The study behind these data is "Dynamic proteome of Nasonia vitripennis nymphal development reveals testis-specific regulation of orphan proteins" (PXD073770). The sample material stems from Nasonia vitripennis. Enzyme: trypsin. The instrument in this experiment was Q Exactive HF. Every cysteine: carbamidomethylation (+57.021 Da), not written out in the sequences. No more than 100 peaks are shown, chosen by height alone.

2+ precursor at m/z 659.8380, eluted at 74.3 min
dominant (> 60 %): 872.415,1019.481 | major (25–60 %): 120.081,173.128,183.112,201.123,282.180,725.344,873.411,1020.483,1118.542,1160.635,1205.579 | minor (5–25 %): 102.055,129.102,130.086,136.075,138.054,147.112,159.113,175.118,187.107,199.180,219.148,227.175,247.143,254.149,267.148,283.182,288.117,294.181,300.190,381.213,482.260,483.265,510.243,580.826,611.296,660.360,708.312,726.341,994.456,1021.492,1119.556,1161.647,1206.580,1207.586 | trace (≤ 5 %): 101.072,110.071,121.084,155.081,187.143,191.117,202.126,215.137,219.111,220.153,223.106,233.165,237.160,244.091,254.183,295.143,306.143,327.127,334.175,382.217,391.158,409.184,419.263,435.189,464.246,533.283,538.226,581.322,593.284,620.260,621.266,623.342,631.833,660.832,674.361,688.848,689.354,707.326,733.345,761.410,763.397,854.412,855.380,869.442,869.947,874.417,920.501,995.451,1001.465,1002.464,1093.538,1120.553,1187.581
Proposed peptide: ISVFFNETSFK
Match confidence: high, 99%
Lower-ranked matches: none
PTMs: none
Chemical formula: C63H91N13O18
Calculated monoisotopic mass: 1317.6605 Da
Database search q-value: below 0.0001
Organism: Nasonia vitripennis
Annotated peaks:
immonium E: 102.055
immonium F: 120.081
immonium F 13C: 121.084
y1-H2O: 129.102
y1-NH3: 130.086
y1: 147.112
int SV-CO: 159.113
a2: 173.128
b2-H2O: 183.112
int SV: 187.107
b2: 201.123
b2 13C: 202.126
int VF-CO: 219.148
int VF-CO 13C: 220.153
int NE: 244.091
int VF: 247.143
int FF-CO: 267.148
b3-H2O: 282.180
b3-H2O 13C: 283.182
y2: 294.181
int FF: 295.143
b3: 300.190
int SVF: 334.175
y3: 381.213
y3 13C: 382.217
int FNE: 391.158
int FFN: 409.184
y4-H2O: 464.246
y4: 482.260
y4 13C: 483.265
y8^2: 510.243
int FFNE: 538.226
y5-H2O: 593.284
y5: 611.296
y6-H2O: 707.326
y6-NH3: 708.312
y6: 725.344
y6 13C: 726.341
y7-NH3: 855.380
y7: 872.415
y7 13C: 873.411
y7 13C2: 874.417
y8-H2O: 1001.465
y8-NH3: 1002.464
y8: 1019.481
y8 13C: 1020.483
y8 13C2: 1021.492
y9: 1118.542
y9 13C: 1119.556
y9 13C2: 1120.553
y10-H2O: 1187.581
y10: 1205.579
y10 13C: 1206.580
y10 13C2: 1207.586